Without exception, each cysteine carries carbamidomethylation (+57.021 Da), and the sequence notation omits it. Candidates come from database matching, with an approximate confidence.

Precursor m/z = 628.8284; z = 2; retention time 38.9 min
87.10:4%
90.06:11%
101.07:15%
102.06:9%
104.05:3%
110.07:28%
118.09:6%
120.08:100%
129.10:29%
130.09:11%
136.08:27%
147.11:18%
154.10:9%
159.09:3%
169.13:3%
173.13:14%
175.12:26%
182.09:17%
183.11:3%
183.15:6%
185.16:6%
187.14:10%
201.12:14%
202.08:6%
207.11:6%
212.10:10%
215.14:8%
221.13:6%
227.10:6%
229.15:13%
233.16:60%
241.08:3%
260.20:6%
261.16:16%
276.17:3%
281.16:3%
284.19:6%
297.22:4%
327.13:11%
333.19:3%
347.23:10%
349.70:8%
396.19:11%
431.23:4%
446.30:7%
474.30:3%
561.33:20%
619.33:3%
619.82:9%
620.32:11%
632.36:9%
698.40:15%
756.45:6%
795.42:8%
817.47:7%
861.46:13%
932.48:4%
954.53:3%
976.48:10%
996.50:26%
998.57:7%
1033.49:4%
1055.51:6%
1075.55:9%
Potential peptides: {"FLSNYADVSLK": "almost certain, 99%"}
Chemical formula: C58H89N13O18 | Bonds covered: 7 of 10 | Protein match: Efflux transporter, HAE1 family, inner membrane component (MXAN_5032, Q1D2D6) | Position in protein: 154-164
Assigned peaks:
mz,ion
147.11,y1
260.20,y2
347.23,y3
446.30,y4
632.36,y6
795.42,y7
996.50,y9
261.16,b2
129.10,y1-H2O
130.09,y1-NH3
233.16,a2
619.82,precursor-H2O^2
620.32,precursor-NH3^2
173.13,int. LS-CO
183.11,int. LS-H2O
201.12,int. LS
202.08,int. SN
120.08,F immonium
136.08,Y immonium

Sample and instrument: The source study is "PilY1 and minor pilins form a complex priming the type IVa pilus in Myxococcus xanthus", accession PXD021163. Species sampled: Myxococcus xanthus DK 1622. The sample: strain: DK1622 derivative. Enzyme: trypsin. Instrument used: Q Exactive.